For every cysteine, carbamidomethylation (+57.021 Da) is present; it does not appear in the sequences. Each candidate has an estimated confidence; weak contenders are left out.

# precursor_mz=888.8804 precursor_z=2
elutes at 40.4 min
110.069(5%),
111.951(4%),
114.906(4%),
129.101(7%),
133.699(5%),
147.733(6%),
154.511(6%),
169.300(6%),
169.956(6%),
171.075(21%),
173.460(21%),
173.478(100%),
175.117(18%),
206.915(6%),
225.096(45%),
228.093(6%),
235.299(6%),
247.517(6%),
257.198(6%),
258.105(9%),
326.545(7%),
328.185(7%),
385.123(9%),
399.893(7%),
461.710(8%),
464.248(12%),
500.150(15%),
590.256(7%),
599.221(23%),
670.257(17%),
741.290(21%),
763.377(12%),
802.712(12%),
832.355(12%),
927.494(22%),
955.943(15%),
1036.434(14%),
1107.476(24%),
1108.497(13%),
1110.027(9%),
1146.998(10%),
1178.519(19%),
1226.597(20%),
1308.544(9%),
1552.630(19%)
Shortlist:
  SHCDVAAFGPAGEDSEK 90%
Calculated monoisotopic mass: 1775.7421 Da; Matched intensity: 38%; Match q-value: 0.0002; Neutral mass: 1775.746 Da
Assigned peaks:
immonium H	110.069
y1-H2O	129.101
b2	225.096
internal-AGE	258.105
b3	385.123
b4	500.150
b5	599.221
b6	670.257
b7	741.290
y8	832.355
y10	1036.434
y11	1107.476
y12	1178.519
y15	1552.630

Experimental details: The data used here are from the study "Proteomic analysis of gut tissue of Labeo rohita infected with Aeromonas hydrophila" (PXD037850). The material is from Labeo rohita. Protease for the digest: trypsin. Instrument: Orbitrap Fusion (fragmentation by HCD).